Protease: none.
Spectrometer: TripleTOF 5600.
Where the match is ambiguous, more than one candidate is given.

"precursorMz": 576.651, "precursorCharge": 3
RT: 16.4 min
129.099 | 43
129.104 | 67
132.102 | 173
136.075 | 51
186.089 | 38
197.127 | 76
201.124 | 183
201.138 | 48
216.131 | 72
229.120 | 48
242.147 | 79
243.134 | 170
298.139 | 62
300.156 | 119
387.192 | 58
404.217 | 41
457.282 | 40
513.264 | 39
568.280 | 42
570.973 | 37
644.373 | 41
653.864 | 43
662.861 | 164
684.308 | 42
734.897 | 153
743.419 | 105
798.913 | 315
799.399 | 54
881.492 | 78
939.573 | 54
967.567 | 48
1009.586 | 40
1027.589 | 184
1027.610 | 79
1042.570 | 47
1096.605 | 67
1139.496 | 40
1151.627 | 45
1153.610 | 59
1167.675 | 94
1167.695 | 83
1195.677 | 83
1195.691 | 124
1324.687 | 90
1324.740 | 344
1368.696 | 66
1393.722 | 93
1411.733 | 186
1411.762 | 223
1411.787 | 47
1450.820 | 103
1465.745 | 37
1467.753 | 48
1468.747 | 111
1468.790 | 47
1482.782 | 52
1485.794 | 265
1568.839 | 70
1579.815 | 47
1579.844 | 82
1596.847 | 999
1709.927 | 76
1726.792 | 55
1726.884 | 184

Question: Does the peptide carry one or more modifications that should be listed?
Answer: No, there is none to report.

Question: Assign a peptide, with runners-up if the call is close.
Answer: DISKSLIRNPAESGQL (0.99)

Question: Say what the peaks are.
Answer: 132.102 y1; 186.089 internal GQ; 201.124 a2; 229.120 b2; 242.147 y2-H2O; 243.134 y2-NH3; 298.139 b3-H2O; 300.156 y3-NH3; 387.192 y4-NH3; 404.217 y4; 457.282 b8²⁺; 513.264 b5-H2O; 570.973 p-NH3³⁺; 644.373 b6; 653.864 b12-H2O²⁺; 662.861 b12²⁺; 684.308 y7-NH3; 734.897 b14²⁺; 798.913 b15²⁺; 1009.586 b9-H2O; 1027.589 b9; 1167.695 a11; 1195.677 b11; 1324.740 b12; 1393.722 b13-H2O; 1411.762 b13; 1468.790 b14; 1482.782 y14-NH3; 1568.839 a15; 1579.815 b15-NH3; 1596.847 b15

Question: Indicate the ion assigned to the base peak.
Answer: The ion observed at m/z 1596.847 is b15. It represents the first 15 residues (DISKSLIRNPAESGQ), charge 1+.

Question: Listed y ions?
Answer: y1 and y4.

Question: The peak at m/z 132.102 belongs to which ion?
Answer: m/z 132.102 represents y1, namely the last residue (L), charge 1+.

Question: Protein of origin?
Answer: Proline-rich transmembrane protein 3 (PRRT3, Q5FWE3), residues 749 to 764.